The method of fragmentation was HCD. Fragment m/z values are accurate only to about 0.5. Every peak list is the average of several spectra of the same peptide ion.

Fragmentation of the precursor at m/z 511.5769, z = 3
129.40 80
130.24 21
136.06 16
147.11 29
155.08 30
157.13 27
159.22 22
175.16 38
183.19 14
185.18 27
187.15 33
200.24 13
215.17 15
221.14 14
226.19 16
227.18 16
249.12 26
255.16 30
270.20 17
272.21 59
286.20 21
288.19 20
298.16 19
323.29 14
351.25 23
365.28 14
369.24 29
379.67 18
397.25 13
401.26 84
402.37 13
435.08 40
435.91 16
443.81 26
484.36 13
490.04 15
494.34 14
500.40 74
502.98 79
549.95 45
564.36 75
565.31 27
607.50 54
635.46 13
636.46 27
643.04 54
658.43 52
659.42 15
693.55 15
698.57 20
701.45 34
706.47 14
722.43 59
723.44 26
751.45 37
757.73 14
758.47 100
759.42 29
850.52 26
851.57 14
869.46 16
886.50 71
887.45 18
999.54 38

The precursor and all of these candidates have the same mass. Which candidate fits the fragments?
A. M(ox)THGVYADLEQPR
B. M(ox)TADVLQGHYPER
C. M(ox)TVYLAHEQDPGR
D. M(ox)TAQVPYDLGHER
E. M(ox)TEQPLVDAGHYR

The answer is B.

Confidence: 99%
Interpreted peaks:
y6	758.47
y3	401.26
y4	564.36
y8^2	500.40
y7	886.50
y11^2	643.04
y10^2	607.50
y9^2	549.95
y1	175.16
y8	999.54
y5	701.45
y6 iso1	759.42
y4 iso1	565.31
y1-H2O	157.13
b2	249.12
y7^2	443.81
y5^2	351.25
y2-H2O	286.20
y7 iso1	887.45
imm Y	136.06
y7-NH3	869.46
y12^2	693.55
a2	221.14
y3 iso1	402.37